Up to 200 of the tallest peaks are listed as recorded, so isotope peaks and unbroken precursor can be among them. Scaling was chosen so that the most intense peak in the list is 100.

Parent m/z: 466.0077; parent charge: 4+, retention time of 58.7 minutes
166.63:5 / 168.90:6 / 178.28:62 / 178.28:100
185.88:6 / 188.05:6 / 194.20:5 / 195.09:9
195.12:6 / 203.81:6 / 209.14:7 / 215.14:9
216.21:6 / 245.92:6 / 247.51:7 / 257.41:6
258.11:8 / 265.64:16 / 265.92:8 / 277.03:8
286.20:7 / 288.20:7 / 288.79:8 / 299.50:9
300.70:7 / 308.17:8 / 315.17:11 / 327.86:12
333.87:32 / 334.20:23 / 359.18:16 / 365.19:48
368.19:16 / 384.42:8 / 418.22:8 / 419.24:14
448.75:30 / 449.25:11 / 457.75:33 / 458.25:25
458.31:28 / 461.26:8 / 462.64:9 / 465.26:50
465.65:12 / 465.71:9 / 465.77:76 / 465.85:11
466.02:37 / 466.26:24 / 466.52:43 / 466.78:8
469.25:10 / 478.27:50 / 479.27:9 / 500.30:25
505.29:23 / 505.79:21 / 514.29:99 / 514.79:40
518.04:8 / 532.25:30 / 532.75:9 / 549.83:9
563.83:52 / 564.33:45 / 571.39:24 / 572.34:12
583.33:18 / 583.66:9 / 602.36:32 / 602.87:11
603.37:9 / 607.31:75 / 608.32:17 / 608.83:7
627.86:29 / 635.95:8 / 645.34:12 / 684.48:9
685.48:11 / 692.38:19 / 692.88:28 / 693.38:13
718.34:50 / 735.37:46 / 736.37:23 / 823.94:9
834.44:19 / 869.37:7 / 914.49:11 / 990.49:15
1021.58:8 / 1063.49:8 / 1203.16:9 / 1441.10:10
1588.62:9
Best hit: AKKDELQTIVQELSMK
Match confidence: highly likely
Molecular formula: C80H141N21O27S; Explained intensity: 45%; Bond coverage: 6 of 15; Source protein: Chaperone protein DnaK (dnaK, P17820); Protein positions: 556-571; Organism: Bacillus subtilis; Precursor neutral mass: 1860.002 Da; Order taken from the database: A1-T8, S14-K16
Explained peaks:
514.29: b9²⁺
607.31: y5
563.83: b10²⁺
718.34: y6-NH3
478.27: y4
365.19: y3
735.37: y6
564.33: b10²⁺ isotope
514.79: b9²⁺ isotope
457.75: b8²⁺
448.75: b8-H2O²⁺
627.86: b11²⁺
692.88: b12²⁺ isotope
458.25: b8²⁺ isotope
505.29: b9-H2O²⁺
736.37: y6 isotope
505.79: b9-H2O²⁺ isotope
834.44: y7
692.38: b12²⁺
608.32: y5 isotope
368.19: y6²⁺
359.18: y6-H2O²⁺
693.38: b12²⁺ 2nd isotope
914.49: b8
449.25: b8-H2O²⁺ isotope
215.14: int. TI
479.27: y4 isotope
258.11: int. QE

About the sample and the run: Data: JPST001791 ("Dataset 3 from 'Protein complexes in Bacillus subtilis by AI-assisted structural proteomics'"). Biological source: Bacillus subtilis subsp. subtilis str. 168. Recorded for this sample: strain: 168; material: cells, soluble proteome; treatment: in-cell crosslinking with DSSO; extract: crosslinked peptides enriched by cation exchange and size exclusion chromatography. Peptides were produced with trypsin as the protease. Instrument used: Orbitrap Fusion Lumos.